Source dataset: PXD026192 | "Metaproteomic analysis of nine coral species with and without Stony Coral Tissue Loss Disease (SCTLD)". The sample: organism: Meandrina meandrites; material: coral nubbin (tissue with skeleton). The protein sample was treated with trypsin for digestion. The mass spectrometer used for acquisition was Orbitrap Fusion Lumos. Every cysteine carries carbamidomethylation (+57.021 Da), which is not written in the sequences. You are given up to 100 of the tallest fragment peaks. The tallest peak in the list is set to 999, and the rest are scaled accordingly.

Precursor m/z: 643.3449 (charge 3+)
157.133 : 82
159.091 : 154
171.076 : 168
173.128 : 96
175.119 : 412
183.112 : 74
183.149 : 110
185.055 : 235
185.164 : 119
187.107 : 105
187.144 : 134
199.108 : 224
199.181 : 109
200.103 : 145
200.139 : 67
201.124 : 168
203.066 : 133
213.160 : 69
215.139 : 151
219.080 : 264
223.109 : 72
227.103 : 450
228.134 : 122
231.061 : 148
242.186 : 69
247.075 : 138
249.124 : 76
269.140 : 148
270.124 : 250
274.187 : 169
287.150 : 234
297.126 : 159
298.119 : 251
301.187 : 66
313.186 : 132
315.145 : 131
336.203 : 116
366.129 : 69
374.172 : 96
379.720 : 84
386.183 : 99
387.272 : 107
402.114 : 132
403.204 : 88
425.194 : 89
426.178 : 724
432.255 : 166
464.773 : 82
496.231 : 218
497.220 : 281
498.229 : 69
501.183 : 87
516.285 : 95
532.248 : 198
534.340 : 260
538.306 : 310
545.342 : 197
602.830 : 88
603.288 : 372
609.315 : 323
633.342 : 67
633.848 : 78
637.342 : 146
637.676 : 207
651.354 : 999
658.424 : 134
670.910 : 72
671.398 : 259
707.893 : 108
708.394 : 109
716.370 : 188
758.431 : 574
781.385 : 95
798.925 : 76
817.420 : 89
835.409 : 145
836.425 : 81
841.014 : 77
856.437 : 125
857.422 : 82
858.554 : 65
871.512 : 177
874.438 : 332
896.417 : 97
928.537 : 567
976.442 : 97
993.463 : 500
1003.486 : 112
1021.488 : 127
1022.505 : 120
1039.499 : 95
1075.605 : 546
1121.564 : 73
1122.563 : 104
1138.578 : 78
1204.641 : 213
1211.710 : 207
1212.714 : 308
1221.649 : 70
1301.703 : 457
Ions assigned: none made
Suggested sequence: unknown
Measured neutral mass: 1927.013 Da